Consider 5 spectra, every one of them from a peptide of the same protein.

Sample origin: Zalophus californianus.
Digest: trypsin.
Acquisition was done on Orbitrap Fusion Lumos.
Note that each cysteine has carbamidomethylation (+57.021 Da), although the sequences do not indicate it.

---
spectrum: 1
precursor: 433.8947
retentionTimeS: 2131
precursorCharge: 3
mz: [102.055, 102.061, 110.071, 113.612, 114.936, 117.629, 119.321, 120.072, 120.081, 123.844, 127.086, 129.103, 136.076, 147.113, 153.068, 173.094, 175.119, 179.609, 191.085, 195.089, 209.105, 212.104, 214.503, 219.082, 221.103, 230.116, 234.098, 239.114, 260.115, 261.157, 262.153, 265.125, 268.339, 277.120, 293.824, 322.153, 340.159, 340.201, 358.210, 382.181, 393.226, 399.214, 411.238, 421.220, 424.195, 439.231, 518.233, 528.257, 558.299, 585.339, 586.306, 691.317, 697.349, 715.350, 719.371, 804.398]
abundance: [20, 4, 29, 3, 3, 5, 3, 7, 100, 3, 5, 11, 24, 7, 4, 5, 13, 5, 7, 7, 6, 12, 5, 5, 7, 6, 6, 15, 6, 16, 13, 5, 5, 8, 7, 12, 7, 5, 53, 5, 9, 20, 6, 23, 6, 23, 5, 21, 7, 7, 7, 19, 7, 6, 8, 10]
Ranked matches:
1) HTTVFENLPNK - very strong, 99%
Fragment assignments: y1 147.113, y2 261.157, y3 358.210, y3++ 179.609, y5 585.339, b2 239.114, b3 340.159, b4 439.231, b5 586.306, b6 715.350, y1-H2O 129.103, y3-H2O 340.201, y6-NH3 697.349, b2-H2O 221.103, b3-H2O 322.153, b4-H2O 421.220, a4 411.238, internal-PN 212.104, internal-FE 277.120, imm(E) 102.055, imm(H) 110.071, imm(F) 120.081

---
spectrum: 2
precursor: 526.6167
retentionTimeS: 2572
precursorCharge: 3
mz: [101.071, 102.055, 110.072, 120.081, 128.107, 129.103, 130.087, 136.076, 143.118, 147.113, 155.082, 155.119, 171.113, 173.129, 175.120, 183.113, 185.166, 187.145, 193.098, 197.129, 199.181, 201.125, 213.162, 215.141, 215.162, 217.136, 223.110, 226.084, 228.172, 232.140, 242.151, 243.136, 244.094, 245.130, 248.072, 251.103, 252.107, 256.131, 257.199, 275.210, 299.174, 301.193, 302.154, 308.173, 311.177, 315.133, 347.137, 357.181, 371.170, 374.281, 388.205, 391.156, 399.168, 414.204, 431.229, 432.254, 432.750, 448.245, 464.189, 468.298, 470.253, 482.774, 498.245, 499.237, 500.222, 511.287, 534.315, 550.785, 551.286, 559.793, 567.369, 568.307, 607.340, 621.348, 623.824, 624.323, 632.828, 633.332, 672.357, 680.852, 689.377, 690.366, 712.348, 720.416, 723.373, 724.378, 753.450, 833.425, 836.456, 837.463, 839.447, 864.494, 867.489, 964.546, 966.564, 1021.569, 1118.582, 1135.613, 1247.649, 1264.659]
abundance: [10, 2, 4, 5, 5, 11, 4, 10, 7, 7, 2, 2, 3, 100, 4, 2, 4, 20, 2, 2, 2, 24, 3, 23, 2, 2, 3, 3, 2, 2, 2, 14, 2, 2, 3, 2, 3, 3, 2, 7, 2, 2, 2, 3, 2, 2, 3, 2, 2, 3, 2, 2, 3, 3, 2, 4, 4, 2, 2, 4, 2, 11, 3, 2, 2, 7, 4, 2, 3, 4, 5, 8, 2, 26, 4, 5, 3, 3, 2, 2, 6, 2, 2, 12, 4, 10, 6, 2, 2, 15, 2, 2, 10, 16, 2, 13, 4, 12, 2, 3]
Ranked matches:
1) TVLENGPFVSCVKK - very strong, 99%
Fragment assignments: y1 147.113, y2 275.210, y3 374.281, y4 534.315, y5 621.348, y5++ 311.177, y6 720.416, y7 867.489, y8 964.546, y8++ 482.774, y9 1021.569, y9++ 511.287, y10 1135.613, y10++ 568.307, y11 1264.659, y11++ 632.828, y12++ 689.377, b2 201.125, y1-H2O 129.103, y1-NH3 130.087, y2-H2O 257.199, y10-NH3 1118.582, y10-NH3++ 559.793, y11-NH3 1247.649, y11-H2O++ 623.824, y11-NH3++ 624.323, y12-NH3++ 680.852, b2-H2O 183.113, a2 173.129, internal-GP 155.082, internal-VL-CO 185.166, internal-VL 213.162, internal-LE-CO 215.141, internal-PF-CO 217.136, internal-EN-H2O 226.084, internal-VK 228.172, internal-LE 243.136, internal-EN 244.094, internal-PF 245.130, internal-SC 248.072, internal-GPF 302.154, internal-LEN 357.181, internal-CVK 388.205, internal-LENG 414.204, imm(E) 102.055, imm(F) 120.081, y11++ 13C 633.332

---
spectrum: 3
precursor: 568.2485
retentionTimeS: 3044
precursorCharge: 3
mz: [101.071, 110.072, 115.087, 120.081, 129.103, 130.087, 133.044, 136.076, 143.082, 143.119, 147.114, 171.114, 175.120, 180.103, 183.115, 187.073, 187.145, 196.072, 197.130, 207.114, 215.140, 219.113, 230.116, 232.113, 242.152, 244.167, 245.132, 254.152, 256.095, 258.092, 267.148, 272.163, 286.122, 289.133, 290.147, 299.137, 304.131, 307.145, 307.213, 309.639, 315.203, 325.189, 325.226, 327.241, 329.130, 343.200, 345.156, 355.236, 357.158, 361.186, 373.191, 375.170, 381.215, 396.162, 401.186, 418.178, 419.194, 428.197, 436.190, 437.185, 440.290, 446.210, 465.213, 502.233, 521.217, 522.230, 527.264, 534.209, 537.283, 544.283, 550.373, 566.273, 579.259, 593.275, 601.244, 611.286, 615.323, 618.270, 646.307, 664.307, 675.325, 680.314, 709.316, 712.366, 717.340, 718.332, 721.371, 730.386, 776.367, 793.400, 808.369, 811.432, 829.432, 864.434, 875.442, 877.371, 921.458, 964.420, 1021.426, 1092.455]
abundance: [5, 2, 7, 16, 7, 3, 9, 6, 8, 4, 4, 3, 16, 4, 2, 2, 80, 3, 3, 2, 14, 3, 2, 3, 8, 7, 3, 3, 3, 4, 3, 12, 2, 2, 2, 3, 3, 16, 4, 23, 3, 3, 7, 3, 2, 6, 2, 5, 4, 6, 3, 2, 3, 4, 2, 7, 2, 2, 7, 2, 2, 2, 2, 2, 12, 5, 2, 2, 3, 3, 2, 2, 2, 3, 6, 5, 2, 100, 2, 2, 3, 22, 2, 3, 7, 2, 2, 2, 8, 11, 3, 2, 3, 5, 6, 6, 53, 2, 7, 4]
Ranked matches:
1) AASSFFAGSCVPCADR - very strong, 99%
Fragment assignments: y1 175.120, y2 290.147, y3 361.186, y4 521.217, y5 618.270, y5++ 309.639, y6 717.340, y7 877.371, y9 1021.426, y10 1092.455, b2 143.082, b3 230.116, b6 611.286, y5-NH3 601.244, b4-H2O 299.137, b5-H2O 446.210, b6-H2O 593.275, b7-H2O 664.307, b9-H2O 808.369, a2 115.087, internal-PCA 329.130, internal-CVP 357.158, internal-VPCA 428.197, imm(F) 120.081, imm(C(cam)) 133.044
Looks chimeric with: GKGEGTLSVVTMYYAK (3+), giving y1 147.114, y3 381.215, y4 544.283, y5 675.325, y6 776.367, y7 875.442

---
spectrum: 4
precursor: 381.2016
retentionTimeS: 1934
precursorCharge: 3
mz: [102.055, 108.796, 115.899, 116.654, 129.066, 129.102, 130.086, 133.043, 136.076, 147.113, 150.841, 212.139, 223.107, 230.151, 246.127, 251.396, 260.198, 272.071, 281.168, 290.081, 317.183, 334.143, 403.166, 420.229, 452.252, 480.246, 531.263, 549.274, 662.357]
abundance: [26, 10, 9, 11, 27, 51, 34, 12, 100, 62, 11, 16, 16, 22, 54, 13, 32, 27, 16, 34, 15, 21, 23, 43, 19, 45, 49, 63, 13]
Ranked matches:
1) KTSYLECIK - very strong, 99%
Fragment assignments: y1 147.113, y2 260.198, y3 420.229, y4 549.274, y5 662.357, b2 230.151, b3 317.183, b4 480.246, y1-H2O 129.102, y1-NH3 130.086, y4-H2O 531.263, b2-H2O 212.139, a4 452.252, internal-EC-H2O 272.071, internal-EC 290.081, internal-LEC 403.166, imm(E) 102.055, imm(C(cam)) 133.043, imm(Y) 136.076

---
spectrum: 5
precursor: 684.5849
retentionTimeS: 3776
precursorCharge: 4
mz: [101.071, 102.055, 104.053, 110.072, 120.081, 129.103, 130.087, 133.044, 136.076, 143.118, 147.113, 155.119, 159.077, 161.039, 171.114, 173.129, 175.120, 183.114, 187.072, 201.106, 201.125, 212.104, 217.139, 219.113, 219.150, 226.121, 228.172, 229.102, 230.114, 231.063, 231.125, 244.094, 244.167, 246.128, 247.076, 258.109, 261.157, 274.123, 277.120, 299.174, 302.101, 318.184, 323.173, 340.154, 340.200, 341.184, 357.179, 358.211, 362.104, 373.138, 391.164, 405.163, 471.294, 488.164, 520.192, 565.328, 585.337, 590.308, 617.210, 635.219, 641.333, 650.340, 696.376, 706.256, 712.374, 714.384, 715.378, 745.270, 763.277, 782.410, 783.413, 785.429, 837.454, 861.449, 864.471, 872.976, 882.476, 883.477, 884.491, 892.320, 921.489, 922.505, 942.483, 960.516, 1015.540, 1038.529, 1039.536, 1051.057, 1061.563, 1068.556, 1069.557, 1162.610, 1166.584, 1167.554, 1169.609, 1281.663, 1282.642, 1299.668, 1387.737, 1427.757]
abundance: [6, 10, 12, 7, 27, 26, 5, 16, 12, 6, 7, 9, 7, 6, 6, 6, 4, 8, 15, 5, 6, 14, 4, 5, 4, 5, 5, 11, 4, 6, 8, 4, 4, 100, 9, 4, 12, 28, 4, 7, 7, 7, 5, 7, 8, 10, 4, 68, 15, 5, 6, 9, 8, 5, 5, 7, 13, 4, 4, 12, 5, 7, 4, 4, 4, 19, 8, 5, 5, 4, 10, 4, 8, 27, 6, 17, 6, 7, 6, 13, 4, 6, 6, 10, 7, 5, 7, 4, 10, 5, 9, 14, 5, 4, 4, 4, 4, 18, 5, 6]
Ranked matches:
1) CLMDDAGEVAFVKHTTVFENLPNK - very strong, 99%
Fragment assignments: y1 147.113, y2 261.157, y3 358.211, y4 471.294, y5 585.337, y6 714.384, y7 861.449, y8 960.516, y9 1061.563, y10 1162.610, y11 1299.668, y11++ 650.340, y12 1427.757, y14++ 837.454, y15++ 872.976, y16++ 922.505, y18++ 1015.540, y19++ 1051.057, b2 274.123, b3 405.163, b4 520.192, b5 635.219, b6 706.256, b7 763.277, b8 892.320, y1-H2O 129.103, y1-NH3 130.087, y3-H2O 340.200, y3-NH3 341.184, y6-H2O 696.376, y11-H2O 1281.663, y11-NH3 1282.642, y11-H2O++ 641.333, y15-NH3++ 864.471, b5-H2O 617.210, b7-H2O 745.270, a1 133.044, a2 246.128, internal-VA-CO 143.118, internal-DA-CO 159.077, internal-VA 171.114, internal-TV-CO 173.129, internal-TV-H2O 183.114, internal-DA 187.072, internal-TV 201.125, internal-PN 212.104, internal-AF 219.113, internal-VK 228.172, internal-DD 231.063, internal-EN 244.094, internal-MD 247.076, internal-AGE 258.109, internal-FE 277.120, internal-DDA 302.101, internal-VAF 318.184, internal-ENL 357.179, internal-MDD 362.104, internal-DAGE 373.138, internal-FEN 391.164, imm(E) 102.055, imm(M) 104.053, imm(H) 110.072, imm(F) 120.081

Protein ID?
Serotransferrin (LOC113916747, A0A6J2CBT6).

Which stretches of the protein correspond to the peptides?
TVLENGPFVSCVKK (48-61), KTSYLECIK (61-69), AASSFFAGSCVPCADR (168-183), CLMDDAGEVAFVKHTTVFENLPNK (218-241), HTTVFENLPNK (231-241).

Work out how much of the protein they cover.
Residue count: 62 covered of 1006 total (6%).